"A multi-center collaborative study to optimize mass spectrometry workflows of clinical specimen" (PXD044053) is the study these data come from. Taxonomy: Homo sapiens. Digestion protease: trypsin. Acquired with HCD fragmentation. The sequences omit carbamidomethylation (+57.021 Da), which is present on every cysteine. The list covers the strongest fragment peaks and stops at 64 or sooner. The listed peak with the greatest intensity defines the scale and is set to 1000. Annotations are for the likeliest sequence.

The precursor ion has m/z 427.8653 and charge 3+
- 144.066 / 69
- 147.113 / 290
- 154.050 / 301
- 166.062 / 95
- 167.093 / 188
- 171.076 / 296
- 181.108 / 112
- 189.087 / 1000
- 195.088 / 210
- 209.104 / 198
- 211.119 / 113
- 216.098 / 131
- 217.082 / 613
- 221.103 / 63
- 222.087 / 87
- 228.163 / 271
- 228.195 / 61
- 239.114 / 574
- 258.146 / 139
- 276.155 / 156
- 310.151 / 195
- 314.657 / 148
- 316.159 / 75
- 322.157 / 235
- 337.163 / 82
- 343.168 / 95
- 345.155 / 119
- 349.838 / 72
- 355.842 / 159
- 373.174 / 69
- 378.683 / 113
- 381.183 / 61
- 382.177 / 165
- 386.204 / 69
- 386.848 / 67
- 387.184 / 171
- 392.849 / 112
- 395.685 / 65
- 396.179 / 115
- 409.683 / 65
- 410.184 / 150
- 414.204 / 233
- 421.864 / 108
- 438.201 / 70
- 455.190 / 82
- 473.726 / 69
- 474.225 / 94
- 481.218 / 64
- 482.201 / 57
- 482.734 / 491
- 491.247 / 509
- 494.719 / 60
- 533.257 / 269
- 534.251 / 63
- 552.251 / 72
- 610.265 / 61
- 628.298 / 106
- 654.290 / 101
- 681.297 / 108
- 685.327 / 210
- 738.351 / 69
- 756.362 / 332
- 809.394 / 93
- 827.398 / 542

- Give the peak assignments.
  y1 147.11, internal-GH-28 167.09, internal-HA-28 181.11, a2 189.09, internal-GH 195.09, internal-HA 209.10, internal-TH-28 211.12, internal-SQ 216.10, b2 217.08, internal-TH-18 221.10, internal-TH 239.11, y2-18 258.15, y2 276.16, internal-THA 310.15, y5^2+ 314.66, y9^3+ 322.16, internal-HAAG 337.16, y6^2+ 343.17, y10^3+ 355.84, y7^2+ 378.68, y3-18 386.20, y3-17 387.18, b8^2+ 396.18, y8^2+ 414.20, precursor-18^3+ 421.86, b4 455.19, y9-18^2+ 473.73, y4-17 474.23, internal-HSQE 482.20, y9^2+ 482.73, y4 491.25, b10-18^2+ 494.72, y10^2+ 533.26, y5 628.30, b7 654.29, y6 685.33, y7-18 738.35, y7 756.36, y8-18 809.39, y8 827.40

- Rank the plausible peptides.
  SETHAAGHSQEK
Conf.: confident